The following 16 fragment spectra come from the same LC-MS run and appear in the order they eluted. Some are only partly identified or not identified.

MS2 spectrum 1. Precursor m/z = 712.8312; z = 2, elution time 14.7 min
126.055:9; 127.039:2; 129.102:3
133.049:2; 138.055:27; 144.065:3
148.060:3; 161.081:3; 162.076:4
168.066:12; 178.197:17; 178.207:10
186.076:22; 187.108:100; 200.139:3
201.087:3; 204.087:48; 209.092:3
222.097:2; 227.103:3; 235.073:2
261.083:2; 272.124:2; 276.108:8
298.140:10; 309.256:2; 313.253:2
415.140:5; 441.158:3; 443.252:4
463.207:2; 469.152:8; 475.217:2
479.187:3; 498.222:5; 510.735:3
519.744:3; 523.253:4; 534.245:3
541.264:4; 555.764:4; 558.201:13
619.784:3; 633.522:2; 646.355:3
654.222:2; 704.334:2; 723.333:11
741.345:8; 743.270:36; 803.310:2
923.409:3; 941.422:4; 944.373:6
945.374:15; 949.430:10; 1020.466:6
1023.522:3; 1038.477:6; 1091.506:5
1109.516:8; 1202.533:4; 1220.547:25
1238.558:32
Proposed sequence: EPAKDEAPEAAEPA, 98%
Explained peaks: {"187.108": "y2", "1238.558": "b12", "1220.547": "b12-H2O", "723.333": "b7-H2O", "949.430": "b9-H2O", "298.140": "b3", "1109.516": "b11", "741.345": "b7", "1020.466": "b10-H2O", "1038.477": "b10", "498.222": "internal PEAAE", "1091.506": "b11-H2O", "523.253": "b5-H2O", "541.264": "b5", "510.735": "b10-H2O^2", "519.744": "b10^2", "227.103": "b2", "201.087": "internal EA", "619.784": "b12^2", "209.092": "b2-H2O", "200.139": "internal AK", "272.124": "internal EAA", "475.217": "b9-H2O^2"}

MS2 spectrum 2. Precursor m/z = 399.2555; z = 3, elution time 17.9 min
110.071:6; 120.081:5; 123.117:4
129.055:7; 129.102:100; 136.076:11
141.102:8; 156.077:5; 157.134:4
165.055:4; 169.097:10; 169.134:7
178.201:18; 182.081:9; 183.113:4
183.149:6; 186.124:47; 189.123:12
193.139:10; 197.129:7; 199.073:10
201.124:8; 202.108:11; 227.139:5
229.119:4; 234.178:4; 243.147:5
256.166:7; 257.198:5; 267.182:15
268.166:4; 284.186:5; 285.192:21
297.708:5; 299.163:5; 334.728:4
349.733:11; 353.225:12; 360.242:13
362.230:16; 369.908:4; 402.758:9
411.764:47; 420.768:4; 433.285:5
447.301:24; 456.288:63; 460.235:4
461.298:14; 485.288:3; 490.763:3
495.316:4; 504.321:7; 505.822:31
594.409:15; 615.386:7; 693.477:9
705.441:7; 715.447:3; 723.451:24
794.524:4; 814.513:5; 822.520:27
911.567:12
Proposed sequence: GKVPVRLKEVA, 95%
Explained peaks: {"456.288": "y8^2", "186.124": "b2", "505.822": "y9^2", "723.451": "internal PVRLKE", "285.192": "b3", "594.409": "internal PVRLK", "267.182": "b3-H2O", "189.123": "y2", "911.567": "y8", "169.097": "b2-NH3", "504.321": "b9^2", "257.198": "a3", "814.513": "y7", "183.113": "b4-NH3^2", "495.316": "b9-H2O^2", "268.166": "b3-NH3", "715.447": "y6"}

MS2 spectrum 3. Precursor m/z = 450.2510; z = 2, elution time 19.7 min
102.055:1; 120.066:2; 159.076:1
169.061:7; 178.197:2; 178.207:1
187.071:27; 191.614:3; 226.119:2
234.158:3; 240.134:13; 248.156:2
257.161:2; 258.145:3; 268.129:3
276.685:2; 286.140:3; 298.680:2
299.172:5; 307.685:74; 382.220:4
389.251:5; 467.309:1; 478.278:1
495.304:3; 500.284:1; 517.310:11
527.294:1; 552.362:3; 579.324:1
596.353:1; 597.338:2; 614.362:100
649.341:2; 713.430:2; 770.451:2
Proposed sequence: EGVPQRLT, 98%
Explained peaks: {"614.362": "y5", "307.685": "y5^2", "187.071": "b2", "517.310": "y4", "169.061": "b2-H2O", "389.251": "y3", "299.172": "y5-NH3^2", "382.220": "internal PQR", "286.140": "b3", "495.304": "internal PQRL", "258.145": "a3", "268.129": "b3-H2O", "226.119": "internal PQ", "649.341": "b6-H2O", "120.066": "y1", "713.430": "y6", "597.338": "y5-NH3", "770.451": "y7", "298.680": "y5-H2O^2", "159.076": "a2", "596.353": "y5-H2O", "500.284": "y4-NH3", "102.055": "a1"}

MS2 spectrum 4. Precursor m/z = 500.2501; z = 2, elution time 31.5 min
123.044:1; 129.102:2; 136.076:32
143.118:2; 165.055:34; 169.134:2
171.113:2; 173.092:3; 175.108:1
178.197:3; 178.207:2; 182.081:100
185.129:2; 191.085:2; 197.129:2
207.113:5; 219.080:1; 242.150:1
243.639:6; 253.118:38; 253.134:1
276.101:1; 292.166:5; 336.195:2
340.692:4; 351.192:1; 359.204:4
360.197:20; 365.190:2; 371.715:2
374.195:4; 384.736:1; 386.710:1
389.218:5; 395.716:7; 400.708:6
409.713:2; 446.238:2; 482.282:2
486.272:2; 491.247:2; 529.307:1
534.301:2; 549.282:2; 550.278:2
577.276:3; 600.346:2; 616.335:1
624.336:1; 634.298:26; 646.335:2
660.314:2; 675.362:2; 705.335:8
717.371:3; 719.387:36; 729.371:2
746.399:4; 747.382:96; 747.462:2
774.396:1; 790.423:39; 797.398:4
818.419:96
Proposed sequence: TTRSMGLAY, 95%
Explained peaks: {"182.081": "y1", "818.419": "b8", "747.382": "b7", "790.423": "a8", "253.118": "y2", "719.387": "a7", "136.076": "immonium Y", "634.298": "b6", "400.708": "b8-H2O^2", "797.398": "y7", "359.204": "b3", "374.195": "b7^2", "577.276": "b5", "409.713": "b8^2", "191.085": "internal SM-CO", "549.282": "a5", "491.247": "parent-H2O^2", "365.190": "b7-H2O^2", "446.238": "b4", "185.129": "internal LA", "143.118": "internal GL-CO", "171.113": "internal GL", "729.371": "b7-H2O", "242.150": "internal GLA", "219.080": "internal SM", "175.108": "a2", "276.101": "internal SMG"}
Further peaks fit a co-eluting peptide: PPPPPPPPPPPQPVS, charge 3, m/z 499.94; its peaks: b3 292.166, b4 389.218, b5 486.272, y6 624.336

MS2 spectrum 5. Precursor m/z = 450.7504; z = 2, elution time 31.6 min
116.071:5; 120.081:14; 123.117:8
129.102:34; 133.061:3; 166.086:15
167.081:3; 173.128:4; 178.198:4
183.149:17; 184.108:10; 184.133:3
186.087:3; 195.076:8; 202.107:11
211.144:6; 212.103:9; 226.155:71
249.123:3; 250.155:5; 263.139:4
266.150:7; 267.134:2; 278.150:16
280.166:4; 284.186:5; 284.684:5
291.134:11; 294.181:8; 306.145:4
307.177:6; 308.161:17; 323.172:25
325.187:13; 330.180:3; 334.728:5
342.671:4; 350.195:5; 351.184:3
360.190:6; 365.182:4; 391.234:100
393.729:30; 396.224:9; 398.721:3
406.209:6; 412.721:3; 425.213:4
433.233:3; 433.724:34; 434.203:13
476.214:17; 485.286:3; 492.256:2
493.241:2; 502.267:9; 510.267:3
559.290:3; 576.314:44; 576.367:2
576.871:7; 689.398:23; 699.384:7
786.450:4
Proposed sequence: NPIGQPKF, 95%
Explained peaks: {"391.234": "y3", "226.155": "internal PK", "576.314": "y5", "393.729": "y7^2", "689.398": "y6", "183.149": "internal PI-CO", "308.161": "b3-NH3", "166.086": "y1", "120.081": "immonium F", "325.187": "b3", "184.108": "a2", "212.103": "b2", "396.224": "internal PIGQ", "502.267": "y4-NH3", "195.076": "b2-NH3", "294.181": "y2", "307.177": "b3-H2O", "211.144": "internal PI", "786.450": "y7", "365.182": "b4-NH3", "510.267": "b5", "186.087": "internal GQ", "559.290": "y5-NH3", "493.241": "b5-NH3", "492.256": "b5-H2O"}

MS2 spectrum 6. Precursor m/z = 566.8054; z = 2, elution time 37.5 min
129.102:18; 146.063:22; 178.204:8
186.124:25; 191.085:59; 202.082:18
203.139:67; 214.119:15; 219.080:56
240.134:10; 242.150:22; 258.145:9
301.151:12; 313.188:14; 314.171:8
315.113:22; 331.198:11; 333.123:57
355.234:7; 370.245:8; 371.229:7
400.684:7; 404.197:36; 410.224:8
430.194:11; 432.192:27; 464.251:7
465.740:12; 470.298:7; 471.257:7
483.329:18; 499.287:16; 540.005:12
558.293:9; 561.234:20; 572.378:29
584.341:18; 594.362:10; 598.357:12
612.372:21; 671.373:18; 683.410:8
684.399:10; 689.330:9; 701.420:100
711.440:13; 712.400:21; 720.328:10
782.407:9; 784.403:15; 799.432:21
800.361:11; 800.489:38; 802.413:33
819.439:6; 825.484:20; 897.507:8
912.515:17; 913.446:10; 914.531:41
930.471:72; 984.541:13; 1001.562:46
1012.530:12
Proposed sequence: MSNVEKIQLA, 99%
Explained peaks: {"701.420": "y6", "930.471": "b8", "203.139": "y2", "191.085": "a2", "333.123": "b3", "219.080": "b2", "1001.562": "y9", "914.531": "y8", "800.489": "y7", "404.197": "a4", "802.413": "b7", "572.378": "y5", "432.192": "b4", "186.124": "internal NV-CO", "315.113": "b3-H2O", "242.150": "internal IQ", "561.234": "b5", "483.329": "internal KIQL", "202.082": "internal SN", "499.287": "internal EKIQ", "214.119": "internal NV", "784.403": "b7-H2O", "313.188": "y3-H2O", "984.541": "y9-NH3", "465.740": "b8^2", "301.151": "internal SNV", "331.198": "y3", "430.194": "internal SNVE", "240.134": "internal EK-H2O", "913.446": "b8-NH3", "684.399": "y6-NH3", "258.145": "internal EK", "558.293": "parent-NH3^2", "689.330": "b6", "683.410": "y6-H2O", "370.245": "internal KIQ", "897.507": "y8-NH3", "314.171": "y3-NH3", "355.234": "internal IQL", "371.229": "internal EKI", "471.257": "internal NVEK", "470.298": "internal VEKI"}

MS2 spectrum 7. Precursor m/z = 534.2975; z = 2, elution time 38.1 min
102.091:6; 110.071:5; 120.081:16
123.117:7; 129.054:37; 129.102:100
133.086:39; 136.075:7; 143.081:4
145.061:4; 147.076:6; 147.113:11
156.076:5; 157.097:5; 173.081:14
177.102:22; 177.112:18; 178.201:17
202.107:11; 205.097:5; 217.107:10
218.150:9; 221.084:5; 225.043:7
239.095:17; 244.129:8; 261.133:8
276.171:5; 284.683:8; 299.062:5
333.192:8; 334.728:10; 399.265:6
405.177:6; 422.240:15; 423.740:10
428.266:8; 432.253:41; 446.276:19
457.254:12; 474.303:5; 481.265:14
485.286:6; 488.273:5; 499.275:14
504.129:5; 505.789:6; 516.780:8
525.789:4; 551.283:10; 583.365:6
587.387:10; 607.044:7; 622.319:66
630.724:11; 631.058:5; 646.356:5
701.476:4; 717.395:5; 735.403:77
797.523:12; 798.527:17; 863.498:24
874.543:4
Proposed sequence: GFKIAEGFAK, 99%
Explained peaks: {"129.102": "y1-H2O", "735.403": "y7", "622.319": "y6", "432.253": "y8^2", "863.498": "y8", "177.102": "a2", "446.276": "b4", "120.081": "immonium F", "422.240": "y4", "147.113": "y1", "423.740": "y8-NH3^2", "551.283": "y5", "218.150": "y2", "333.192": "b3", "428.266": "b4-H2O", "405.177": "internal AEGF", "505.789": "y9^2", "205.097": "b2", "646.356": "b6", "276.171": "internal FK", "717.395": "y7-H2O", "525.789": "parent-NH3^2"}

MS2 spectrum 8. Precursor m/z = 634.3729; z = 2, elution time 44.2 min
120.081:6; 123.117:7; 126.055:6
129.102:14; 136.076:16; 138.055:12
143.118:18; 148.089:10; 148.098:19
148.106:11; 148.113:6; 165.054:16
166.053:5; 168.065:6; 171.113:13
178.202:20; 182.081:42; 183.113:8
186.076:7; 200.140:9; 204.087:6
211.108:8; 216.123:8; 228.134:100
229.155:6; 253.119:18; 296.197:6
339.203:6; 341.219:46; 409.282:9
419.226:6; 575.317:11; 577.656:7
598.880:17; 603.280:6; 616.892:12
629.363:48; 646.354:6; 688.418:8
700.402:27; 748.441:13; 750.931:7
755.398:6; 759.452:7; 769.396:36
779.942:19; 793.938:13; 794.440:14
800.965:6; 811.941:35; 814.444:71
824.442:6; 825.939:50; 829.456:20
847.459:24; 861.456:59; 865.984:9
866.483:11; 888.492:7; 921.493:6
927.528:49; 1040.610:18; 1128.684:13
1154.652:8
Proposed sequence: INIINAPLQGSK, 99%
Explained peaks: {"228.134": "b2", "814.444": "y8", "927.528": "y9", "629.363": "y6", "341.219": "b3", "700.402": "y7", "1040.610": "y10", "129.102": "y1-H2O", "200.140": "a2", "1154.652": "y11", "211.108": "b2-NH3", "419.226": "y4", "339.203": "internal PLQ"}

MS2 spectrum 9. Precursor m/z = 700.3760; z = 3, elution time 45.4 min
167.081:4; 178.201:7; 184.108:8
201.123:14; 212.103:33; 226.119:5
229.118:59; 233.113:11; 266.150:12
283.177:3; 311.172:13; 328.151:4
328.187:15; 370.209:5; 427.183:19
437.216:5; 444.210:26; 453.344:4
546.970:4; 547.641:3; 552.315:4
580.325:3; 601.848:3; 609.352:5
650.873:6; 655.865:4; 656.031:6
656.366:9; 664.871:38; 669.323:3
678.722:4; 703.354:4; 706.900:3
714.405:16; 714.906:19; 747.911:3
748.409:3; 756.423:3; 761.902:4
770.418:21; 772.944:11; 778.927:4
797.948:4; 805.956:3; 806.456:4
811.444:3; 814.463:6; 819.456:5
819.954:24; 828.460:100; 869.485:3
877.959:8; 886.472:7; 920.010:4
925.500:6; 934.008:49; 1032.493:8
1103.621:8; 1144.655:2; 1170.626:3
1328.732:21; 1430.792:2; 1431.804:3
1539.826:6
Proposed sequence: VEVPSGKSYIRLTPQPNVD, 90%
Explained peaks: {"828.460": "b15^2", "229.118": "b2", "934.008": "b17^2", "212.103": "internal PN", "444.210": "y4", "819.954": "b15-NH3^2", "427.183": "y4-NH3", "328.187": "b3", "201.123": "a2", "311.172": "internal PNV", "233.113": "y2", "184.108": "internal PN-CO", "877.959": "y16-NH3^2", "886.472": "y16^2", "925.500": "b17-NH3^2", "370.209": "internal PSGK", "226.119": "internal PQ", "819.456": "b15-H2O^2", "437.216": "internal PQPN", "706.900": "b13-H2O^2", "669.323": "y6", "1431.804": "b13 13C", "1430.792": "b13"}

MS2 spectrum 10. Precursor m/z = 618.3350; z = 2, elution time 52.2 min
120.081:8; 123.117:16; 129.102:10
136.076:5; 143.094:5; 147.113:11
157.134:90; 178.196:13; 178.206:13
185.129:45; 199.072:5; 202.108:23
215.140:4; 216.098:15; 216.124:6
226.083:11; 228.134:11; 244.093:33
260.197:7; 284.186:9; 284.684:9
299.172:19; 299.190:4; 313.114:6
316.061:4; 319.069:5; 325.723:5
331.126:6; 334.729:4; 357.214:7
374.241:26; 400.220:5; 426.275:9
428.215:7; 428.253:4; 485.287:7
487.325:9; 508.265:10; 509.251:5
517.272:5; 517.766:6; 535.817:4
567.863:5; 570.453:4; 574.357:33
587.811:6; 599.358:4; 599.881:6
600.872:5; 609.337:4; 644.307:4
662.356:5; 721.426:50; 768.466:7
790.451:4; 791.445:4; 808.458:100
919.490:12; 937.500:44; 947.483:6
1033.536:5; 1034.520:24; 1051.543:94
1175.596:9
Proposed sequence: ALNESFSINLK, 99%
Explained peaks: {"808.458": "y7", "1051.543": "y9", "157.134": "a2", "721.426": "y6", "185.129": "b2", "937.500": "y8", "574.357": "y5", "244.093": "internal NE", "374.241": "y3", "1034.520": "y9-NH3", "299.172": "b3", "216.098": "internal NE-CO", "919.490": "y8-H2O", "147.113": "y1", "226.083": "internal NE-H2O", "228.134": "internal LN", "129.102": "y1-H2O", "487.325": "y4", "120.081": "immonium F", "260.197": "y2", "428.215": "b4", "357.214": "y3-NH3", "313.114": "internal NES-H2O", "331.126": "internal NES", "517.766": "y9-NH3^2", "517.272": "y9-H2O^2", "400.220": "a4", "1033.536": "y9-H2O", "790.451": "y7-H2O", "609.337": "parent-H2O^2", "428.253": "internal SINL", "644.307": "b6-H2O"}

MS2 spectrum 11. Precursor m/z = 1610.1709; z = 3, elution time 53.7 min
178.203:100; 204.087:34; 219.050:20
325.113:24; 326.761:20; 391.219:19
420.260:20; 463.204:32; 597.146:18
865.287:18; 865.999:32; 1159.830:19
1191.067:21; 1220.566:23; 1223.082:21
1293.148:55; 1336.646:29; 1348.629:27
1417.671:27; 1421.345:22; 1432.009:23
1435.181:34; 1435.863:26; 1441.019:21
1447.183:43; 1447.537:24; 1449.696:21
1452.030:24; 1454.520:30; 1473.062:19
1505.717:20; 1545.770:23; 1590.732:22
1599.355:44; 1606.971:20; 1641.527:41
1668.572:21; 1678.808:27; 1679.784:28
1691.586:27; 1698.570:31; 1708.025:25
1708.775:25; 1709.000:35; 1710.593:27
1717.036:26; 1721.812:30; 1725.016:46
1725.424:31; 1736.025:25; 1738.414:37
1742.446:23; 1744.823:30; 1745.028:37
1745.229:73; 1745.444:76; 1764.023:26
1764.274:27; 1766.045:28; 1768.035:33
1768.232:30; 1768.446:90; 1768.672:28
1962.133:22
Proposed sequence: not identified

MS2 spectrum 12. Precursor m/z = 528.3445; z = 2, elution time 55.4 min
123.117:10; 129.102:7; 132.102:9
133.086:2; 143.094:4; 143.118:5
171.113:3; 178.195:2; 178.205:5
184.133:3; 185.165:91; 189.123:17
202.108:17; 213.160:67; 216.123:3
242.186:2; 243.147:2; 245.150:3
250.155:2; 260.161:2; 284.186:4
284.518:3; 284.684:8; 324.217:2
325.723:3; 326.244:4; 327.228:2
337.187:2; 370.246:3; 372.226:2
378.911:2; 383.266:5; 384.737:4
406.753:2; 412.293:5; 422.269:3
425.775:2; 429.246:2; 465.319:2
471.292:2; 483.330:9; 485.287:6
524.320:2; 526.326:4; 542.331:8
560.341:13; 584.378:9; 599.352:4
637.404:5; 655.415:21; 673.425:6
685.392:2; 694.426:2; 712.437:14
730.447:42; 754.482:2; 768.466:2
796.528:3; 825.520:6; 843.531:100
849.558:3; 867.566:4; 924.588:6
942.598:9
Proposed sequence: IVLGLKATAGL, 98%
Explained peaks: {"843.531": "y9", "185.165": "a2", "213.160": "b2", "730.447": "y8", "655.415": "y7-H2O", "189.123": "y2", "712.437": "y8-H2O", "560.341": "y6", "132.102": "y1", "942.598": "y10", "542.331": "y6-H2O", "673.425": "y7", "825.520": "y9-H2O", "924.588": "b10", "412.293": "internal LGLK", "383.266": "b4", "326.244": "b3", "867.566": "b9", "422.269": "y9^2", "796.528": "b8", "849.558": "b9-H2O", "370.246": "internal GLKA", "171.113": "y2-H2O", "372.226": "internal KATA", "425.775": "b9-NH3^2", "242.186": "internal LK", "260.161": "y3"}

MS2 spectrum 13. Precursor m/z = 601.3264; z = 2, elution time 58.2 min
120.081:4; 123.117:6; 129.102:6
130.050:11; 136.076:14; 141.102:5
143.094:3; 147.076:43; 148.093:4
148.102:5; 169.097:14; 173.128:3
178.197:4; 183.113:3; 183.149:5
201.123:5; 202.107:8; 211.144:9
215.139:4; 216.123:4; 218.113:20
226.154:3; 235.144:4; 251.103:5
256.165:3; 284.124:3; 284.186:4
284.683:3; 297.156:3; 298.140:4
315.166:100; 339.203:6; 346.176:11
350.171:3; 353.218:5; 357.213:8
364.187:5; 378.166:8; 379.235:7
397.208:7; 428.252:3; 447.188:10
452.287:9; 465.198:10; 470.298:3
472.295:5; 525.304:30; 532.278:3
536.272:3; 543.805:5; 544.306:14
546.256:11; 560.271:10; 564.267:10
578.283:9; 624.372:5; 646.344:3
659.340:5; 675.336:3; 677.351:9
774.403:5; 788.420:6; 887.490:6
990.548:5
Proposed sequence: ISYVDVPLPAQ, 99%
Explained peaks: {"315.166": "y3", "147.076": "y1", "525.304": "y5", "218.113": "y2", "136.076": "immonium Y", "169.097": "internal PA", "130.050": "y1-NH3", "346.176": "b3-H2O", "465.198": "internal SYVD", "560.271": "b5-H2O", "677.351": "b6", "211.144": "internal PL", "578.283": "b5", "378.166": "internal YVD", "379.235": "internal PLPA", "887.490": "b8", "659.340": "b6-H2O", "624.372": "y6", "183.149": "internal PL-CO", "774.403": "b7", "364.187": "b3", "201.123": "b2", "251.103": "internal SY", "141.102": "internal PA-CO", "298.140": "y3-NH3", "173.128": "a2", "297.156": "y3-H2O", "428.252": "y4", "350.171": "internal SYV", "183.113": "b2-H2O"}

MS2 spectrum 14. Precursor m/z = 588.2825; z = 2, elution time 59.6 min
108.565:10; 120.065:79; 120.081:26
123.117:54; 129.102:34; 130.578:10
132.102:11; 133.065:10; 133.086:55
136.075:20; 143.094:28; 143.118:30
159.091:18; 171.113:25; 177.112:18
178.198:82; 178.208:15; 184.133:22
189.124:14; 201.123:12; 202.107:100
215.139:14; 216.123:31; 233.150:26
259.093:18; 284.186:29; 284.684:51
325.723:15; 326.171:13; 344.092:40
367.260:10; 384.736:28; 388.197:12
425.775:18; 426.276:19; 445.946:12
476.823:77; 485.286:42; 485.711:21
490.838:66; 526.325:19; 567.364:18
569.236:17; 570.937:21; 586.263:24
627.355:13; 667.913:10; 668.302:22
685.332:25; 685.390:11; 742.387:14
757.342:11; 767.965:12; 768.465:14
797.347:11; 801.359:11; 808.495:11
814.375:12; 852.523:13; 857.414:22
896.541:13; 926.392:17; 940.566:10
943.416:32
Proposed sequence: VAWDNVEELT, 95%
Explained peaks: {"120.065": "y1", "943.416": "b8", "143.118": "a2", "233.150": "y2", "171.113": "b2", "685.332": "b6", "586.263": "b5", "668.302": "b6-NH3", "159.091": "immonium W", "926.392": "b8-NH3", "569.236": "b5-NH3", "215.139": "y2-H2O", "814.375": "b7", "801.359": "y7-H2O", "797.347": "b7-NH3"}

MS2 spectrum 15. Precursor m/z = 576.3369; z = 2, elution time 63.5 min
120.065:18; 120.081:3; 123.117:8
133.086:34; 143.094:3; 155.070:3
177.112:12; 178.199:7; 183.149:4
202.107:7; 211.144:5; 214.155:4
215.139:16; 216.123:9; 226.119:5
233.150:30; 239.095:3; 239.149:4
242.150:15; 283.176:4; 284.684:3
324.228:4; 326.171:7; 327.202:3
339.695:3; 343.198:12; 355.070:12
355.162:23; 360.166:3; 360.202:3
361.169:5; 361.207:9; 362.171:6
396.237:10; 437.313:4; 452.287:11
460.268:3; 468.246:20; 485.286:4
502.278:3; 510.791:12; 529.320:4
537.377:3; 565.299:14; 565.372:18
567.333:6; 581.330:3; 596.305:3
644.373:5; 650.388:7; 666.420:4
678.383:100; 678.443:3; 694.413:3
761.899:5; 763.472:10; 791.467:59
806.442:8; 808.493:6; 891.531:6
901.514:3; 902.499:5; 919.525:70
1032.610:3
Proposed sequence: LPQEPLIQLT, 98%
Explained peaks: {"678.383": "b6", "919.525": "b8", "791.467": "b7", "233.150": "y2", "355.162": "internal PQE", "468.246": "b4", "565.372": "internal PLIQL", "120.065": "y1", "215.139": "y2-H2O", "242.150": "internal IQ", "565.299": "b5", "343.198": "y3-H2O", "452.287": "internal PLIQ", "763.472": "a7", "361.207": "y3", "650.388": "a6", "567.333": "parent-H2O^2", "891.531": "a8", "211.144": "b2", "902.499": "b8-NH3", "226.119": "internal PQ", "324.228": "internal PLI", "666.420": "y6-H2O", "214.155": "internal IQ-CO", "183.149": "a2", "901.514": "b8-H2O", "1032.610": "b9"}

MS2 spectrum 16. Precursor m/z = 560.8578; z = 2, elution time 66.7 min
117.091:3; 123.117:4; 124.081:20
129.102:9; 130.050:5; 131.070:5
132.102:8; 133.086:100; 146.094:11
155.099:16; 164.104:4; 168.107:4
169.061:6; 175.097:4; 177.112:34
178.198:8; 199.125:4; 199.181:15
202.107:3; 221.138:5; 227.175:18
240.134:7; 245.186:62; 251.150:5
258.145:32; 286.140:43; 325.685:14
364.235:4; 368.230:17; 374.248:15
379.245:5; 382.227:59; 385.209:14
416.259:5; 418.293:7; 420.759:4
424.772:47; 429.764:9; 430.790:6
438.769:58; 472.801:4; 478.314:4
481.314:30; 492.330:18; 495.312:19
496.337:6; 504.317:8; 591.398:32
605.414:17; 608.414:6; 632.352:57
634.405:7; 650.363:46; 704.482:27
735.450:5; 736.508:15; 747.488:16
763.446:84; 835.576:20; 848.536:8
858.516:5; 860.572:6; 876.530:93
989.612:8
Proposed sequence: VIKDGHIILL, 85%
Explained peaks: {"876.530": "b8", "763.446": "b7", "245.186": "y2", "382.227": "b7^2", "438.769": "b8^2", "632.352": "b6-H2O", "650.363": "b6", "495.312": "b9^2", "227.175": "y2-H2O", "325.685": "b6^2", "429.764": "b8-H2O^2", "989.612": "b9", "132.102": "y1", "848.536": "a8", "608.414": "y5", "251.150": "internal HI", "735.450": "a7", "858.516": "b8-H2O", "364.235": "internal HII"}

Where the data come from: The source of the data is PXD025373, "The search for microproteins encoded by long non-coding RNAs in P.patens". The material is from Physcomitrium patens. Peptidomic mass spectrometry of the moss Physcomitrella patens was used to validate translation of small open reading frames predicted in long non-coding RNAs. Conditions of this sample: material: gametophore; extract: endogenous peptides. Prep note: protease digestion skipped. The instrument in this experiment was Q Exactive HF; ions were fragmented by HCD.